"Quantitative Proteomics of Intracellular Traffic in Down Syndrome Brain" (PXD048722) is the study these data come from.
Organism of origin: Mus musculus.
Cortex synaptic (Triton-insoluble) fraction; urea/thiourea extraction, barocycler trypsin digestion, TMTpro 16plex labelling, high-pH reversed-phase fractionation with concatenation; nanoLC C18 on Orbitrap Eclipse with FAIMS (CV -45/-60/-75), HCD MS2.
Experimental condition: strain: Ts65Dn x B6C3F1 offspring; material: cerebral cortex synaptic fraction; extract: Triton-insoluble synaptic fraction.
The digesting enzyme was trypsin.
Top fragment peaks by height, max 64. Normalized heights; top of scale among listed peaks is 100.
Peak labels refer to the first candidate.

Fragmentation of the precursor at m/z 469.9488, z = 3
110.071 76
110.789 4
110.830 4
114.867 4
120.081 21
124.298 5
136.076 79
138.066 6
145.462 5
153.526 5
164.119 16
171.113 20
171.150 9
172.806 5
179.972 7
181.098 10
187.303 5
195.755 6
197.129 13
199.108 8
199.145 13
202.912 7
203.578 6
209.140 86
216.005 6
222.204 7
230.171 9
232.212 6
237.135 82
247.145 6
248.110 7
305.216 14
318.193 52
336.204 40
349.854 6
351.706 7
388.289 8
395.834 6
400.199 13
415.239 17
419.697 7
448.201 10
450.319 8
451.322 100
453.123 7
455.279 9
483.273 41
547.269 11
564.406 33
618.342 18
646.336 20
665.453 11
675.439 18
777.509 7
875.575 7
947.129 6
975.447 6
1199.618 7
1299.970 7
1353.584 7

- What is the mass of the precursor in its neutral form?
  Using (m/z − 1.00728) × 3, the mass is 1406.825 Da.

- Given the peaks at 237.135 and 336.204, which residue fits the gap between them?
  They sit 99.069 apart, and that matches valine (V) (residue mass 99.068).

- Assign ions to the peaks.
  - y1, 451.322
- a2, 209.140
- b2, 237.135
- Y immonium, 136.076
- H immonium, 110.071
- b3-H2O, 318.193
- b4, 483.273
- b3, 336.204
- y2, 564.406
- F immonium, 120.081
- b5, 646.336
- int(PT-CO), 171.113
- a5, 618.342
- whole tag, 305.216
- int(VV), 199.145
- y3, 665.453
- int(PT-H2O), 181.098
- a4, 455.279
- int(VV-CO), 171.150
- int(PT), 199.108
- int(VF), 247.145

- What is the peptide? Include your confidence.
  HVVFYPTLK(tmtpro) [almost certain]

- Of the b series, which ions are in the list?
  b2, b3, b4 and b5.

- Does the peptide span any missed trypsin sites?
  There are none.

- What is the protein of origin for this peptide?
  Chitinase domain-containing protein 1 (Chid1, Q922Q9), residues 353 to 361.

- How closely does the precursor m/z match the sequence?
  The expected m/z is 469.9488, making the error -0.1 ppm.